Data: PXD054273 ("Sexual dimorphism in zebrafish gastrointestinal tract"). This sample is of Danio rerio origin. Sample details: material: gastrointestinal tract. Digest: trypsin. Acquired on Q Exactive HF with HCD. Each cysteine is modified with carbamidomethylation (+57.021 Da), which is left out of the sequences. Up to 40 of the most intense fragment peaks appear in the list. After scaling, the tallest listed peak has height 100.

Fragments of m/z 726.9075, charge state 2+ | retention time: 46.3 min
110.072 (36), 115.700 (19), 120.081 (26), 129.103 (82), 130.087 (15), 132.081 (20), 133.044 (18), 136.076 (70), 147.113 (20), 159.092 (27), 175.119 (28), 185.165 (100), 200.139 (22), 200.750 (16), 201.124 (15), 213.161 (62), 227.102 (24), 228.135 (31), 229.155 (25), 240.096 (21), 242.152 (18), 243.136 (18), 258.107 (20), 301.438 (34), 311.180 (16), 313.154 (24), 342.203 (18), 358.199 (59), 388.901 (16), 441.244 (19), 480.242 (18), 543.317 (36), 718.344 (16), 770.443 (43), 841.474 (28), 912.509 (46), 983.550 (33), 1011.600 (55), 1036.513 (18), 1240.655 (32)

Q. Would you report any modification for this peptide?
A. None to report.

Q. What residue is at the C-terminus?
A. It is leucine or isoleucine (L/I).

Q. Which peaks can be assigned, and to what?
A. a2 185.165, b2 213.161, y3 358.199, y9 912.509, y7 770.443, y5 543.317, y10 983.550, y12 1240.655, y8 841.474, b3 342.203, y2-H2O 243.136

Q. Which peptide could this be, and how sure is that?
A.
* VIEQAAANLGKPEL 0.99

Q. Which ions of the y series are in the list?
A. y3, y5, y7, y8, y9, y10 and y12.

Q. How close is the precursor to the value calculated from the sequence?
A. m/z (calc) = 726.9065; error = +1.4 ppm.

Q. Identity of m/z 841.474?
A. m/z: 841.474 | Ion: y8 | Description: the last 8 residues (ANLGKPEL), charge 1+

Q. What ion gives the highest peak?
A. The peak at m/z 185.165 is assigned to a2, which represents the first 2 residues (VI), charge 1+, minus CO.